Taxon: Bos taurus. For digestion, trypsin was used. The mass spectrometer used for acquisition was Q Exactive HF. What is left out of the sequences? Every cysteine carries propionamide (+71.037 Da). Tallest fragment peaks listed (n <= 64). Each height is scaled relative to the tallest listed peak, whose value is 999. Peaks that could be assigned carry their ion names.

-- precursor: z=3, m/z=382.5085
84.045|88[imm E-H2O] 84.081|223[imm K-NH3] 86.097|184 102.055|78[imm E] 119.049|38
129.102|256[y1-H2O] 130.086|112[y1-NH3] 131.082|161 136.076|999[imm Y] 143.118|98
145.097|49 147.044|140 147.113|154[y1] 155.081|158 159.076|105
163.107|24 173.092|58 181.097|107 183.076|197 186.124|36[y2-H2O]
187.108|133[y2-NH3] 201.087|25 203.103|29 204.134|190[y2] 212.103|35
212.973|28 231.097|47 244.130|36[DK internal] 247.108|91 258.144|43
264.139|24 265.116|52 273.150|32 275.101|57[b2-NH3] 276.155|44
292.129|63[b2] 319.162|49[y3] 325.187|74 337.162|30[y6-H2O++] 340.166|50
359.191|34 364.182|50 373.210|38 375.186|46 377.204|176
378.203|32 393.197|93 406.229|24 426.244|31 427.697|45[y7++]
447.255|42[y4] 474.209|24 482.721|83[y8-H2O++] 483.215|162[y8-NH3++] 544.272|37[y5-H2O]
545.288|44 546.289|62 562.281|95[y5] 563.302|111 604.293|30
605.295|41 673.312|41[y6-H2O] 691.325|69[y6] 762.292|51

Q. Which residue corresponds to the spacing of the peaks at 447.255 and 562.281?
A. The residue matching the gap of 115.026 is aspartate (D), residue mass 115.027.

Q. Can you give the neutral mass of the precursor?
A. 1144.504 Da. Working: subtract the proton mass 1.00728 from the m/z, then multiply by 3.

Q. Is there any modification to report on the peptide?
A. Modifications to report: none.

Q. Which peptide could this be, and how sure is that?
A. YQYEDKDGK (0.99)

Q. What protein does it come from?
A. Aldo-keto reductase family 7 member A2 (AKR7A2, A0AAA9S338), residues 356 to 364; the same sequence is also encoded elsewhere (other genes: 1).